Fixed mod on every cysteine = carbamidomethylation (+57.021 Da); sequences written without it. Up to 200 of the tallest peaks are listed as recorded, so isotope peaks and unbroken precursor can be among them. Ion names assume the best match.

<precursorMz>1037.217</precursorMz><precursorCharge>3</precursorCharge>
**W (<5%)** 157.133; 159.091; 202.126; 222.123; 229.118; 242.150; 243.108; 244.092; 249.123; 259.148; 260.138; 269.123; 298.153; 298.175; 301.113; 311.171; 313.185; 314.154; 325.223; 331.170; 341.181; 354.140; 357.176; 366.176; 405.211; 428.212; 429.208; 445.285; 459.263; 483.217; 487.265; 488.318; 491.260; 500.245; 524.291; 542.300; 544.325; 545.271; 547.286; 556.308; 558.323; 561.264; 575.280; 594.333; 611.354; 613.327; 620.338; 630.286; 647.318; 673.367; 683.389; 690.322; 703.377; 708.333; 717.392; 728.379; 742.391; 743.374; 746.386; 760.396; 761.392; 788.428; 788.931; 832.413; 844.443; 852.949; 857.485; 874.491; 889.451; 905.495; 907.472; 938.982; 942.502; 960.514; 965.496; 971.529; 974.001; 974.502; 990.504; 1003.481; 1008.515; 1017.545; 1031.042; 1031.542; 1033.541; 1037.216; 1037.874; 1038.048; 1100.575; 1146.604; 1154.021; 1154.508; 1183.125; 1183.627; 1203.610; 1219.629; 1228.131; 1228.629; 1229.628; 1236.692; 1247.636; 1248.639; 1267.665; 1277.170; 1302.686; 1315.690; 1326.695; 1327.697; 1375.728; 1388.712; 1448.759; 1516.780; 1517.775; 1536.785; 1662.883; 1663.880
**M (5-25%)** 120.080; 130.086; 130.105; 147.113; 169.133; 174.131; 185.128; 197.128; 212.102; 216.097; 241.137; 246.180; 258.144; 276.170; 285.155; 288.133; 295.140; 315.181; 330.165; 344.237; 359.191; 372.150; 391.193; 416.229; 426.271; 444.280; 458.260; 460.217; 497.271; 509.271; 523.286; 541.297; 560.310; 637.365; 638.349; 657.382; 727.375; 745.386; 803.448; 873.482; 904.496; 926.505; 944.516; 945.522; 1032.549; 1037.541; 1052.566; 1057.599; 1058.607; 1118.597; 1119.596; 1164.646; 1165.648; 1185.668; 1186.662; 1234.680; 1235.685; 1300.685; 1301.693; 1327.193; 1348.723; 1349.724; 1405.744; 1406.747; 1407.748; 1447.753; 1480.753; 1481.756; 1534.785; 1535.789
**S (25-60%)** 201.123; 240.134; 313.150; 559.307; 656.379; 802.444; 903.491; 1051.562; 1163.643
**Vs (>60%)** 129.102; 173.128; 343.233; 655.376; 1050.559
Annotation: 147.113 (y1) | 246.180 (y2) | 343.233 (y3) | 444.280 (y4) | 558.323 (y5) | 655.376 (y6) | 802.444 (y7) | 903.491 (y8) | 1050.559 (y9) | 1163.643 (y10) | 1234.680 (y11) | 1348.723 (y12) | 1405.744 (y13) | 703.377 (y13²⁺) | 1534.785 (y14) | 1662.883 (y15) | 1183.125 (y21²⁺) | 1326.695 (y23²⁺) | 201.123 (b2) | 330.165 (b3) | 458.260 (b4) | 559.307 (b5) | 745.386 (b6) | 873.482 (b7) | 944.516 (b8) | 1057.599 (b9) | 1185.668 (b10) | 1300.685 (b11) | 1447.753 (b12) | 788.428 (b13²⁺) | 852.949 (b14²⁺) | 974.001 (b17²⁺) | 1228.131 (b21²⁺) | 129.102 (y1-H2O) | 130.086 (y1-NH3) | 325.223 (y3-H2O) | 426.271 (y4-H2O) | 637.365 (y6-H2O) | 638.349 (y6-NH3) | 1032.549 (y9-H2O) | 1388.712 (y13-NH3) | 1516.780 (y14-H2O) | 541.297 (b5-H2O) | 727.375 (b6-H2O) | 926.505 (b8-H2O) | 844.443 (b14-NH3²⁺) | 1219.629 (b21-NH3²⁺) | 1267.665 (b22-H2O²⁺) | 173.128 (a2) | 717.392 (a6) | 1037.216 (precursor³⁺) | 157.133 (int. AL-CO) | 169.133 (int. PV-CO) | 185.128 (int. AL) | 197.128 (int. PV) | 212.102 (int. PN) | 216.097 (int. NT) | 229.118 (int. VE) | 240.134 (int. EK-H2O) | 242.150 (int. LQ) | 243.108 (int. GNA) | 244.092 (int. QD) | 249.123 (int. FT) | 258.144 (int. EK) | 260.138 (int. TW-CO) | 276.170 (int. FK) | 288.133 (int. TW) | 295.140 (int. PNT-H2O) | 298.175 (int. TPV) | 301.113 (int. EGN) | 313.150 (int. PNT) | 313.185 (int. ALQ) | 315.181 (int. WK) | 341.181 (int. EKT-H2O) | 357.176 (int. LQD) | 359.191 (int. EKT) | 372.150 (int. EGNA) | 405.211 (int. FKE) | 416.229 (int. KTW) | 428.212 (int. ALQD) | 429.208 (int. KEGN) | 460.217 (int. TFPN) | 487.265 (int. TWKA) | 509.271 (int. IFTF) | 544.325 (int. KTWK) | 545.271 (int. EKTW) | 120.080 (immonium F) | 159.091 (immonium W) | 130.105 (y1-H2O 13C) | 174.131 (a2 13C) | 202.126 (b2 13C) | 241.137 (int. EK-H2O 13C) | 259.148 (int. EK 13C) | 314.154 (int. PNT 13C) | 331.170 (b3 13C) | 344.237 (y3 13C) | 445.285 (y4 13C) | 459.263 (b4 13C) | 542.300 (b5-H2O 13C) | 560.310 (b5 13C) | 656.379 (y6 13C) | 657.382 (y6 13C2) | 728.379 (b6-H2O 13C) | 746.386 (b6 13C) | 788.931 (b13²⁺ 13C) | 803.448 (y7 13C) | 874.491 (b7 13C) | 904.496 (y8 13C) | 905.495 (y8 13C2) | 945.522 (b8 13C) | 974.502 (b17²⁺ 13C) | 1051.562 (y9 13C) | 1052.566 (y9 13C2) | 1058.607 (b9 13C) | 1164.646 (y10 13C) | 1165.648 (y10 13C2) | 1183.627 (y21²⁺ 13C) | 1186.662 (b10 13C) | 1228.629 (b21²⁺ 13C) | 1235.685 (y11 13C) | 1236.692 (y11 13C2) | 1301.693 (b11 13C) | 1302.686 (b11 13C2) | 1327.193 (y23²⁺ 13C) | 1327.697 (y23²⁺ 13C2) | 1349.724 (y12 13C) | 1406.747 (y13 13C) | 1407.748 (y13 13C2) | 1448.759 (b12 13C) | 1517.775 (y14-H2O 13C) | 1535.789 (y14 13C) | 1536.785 (y14 13C2) | 1663.880 (y15 13C)
Plausible peptides: {"TVEKTWKALQDFKEGNAIFTFPNTPVK": "almost certain, 99%"}
Explained intensity: 86%
Backbone bonds with an ion: 25 of 26
Neutral mass: 3108.629 Da
Residues the ladder does not order: T1-V2

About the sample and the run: The sample material stems from Homo sapiens. Experimental condition: clinical group: histologically normal; time: adult; material: rectum; extract: basic reversed-phase peptide fractionation; method: basic reversed-phase fractionation, LTQ Orbitrap Elite; fraction: 11. Protease: trypsin. Ions fragmented via HCD.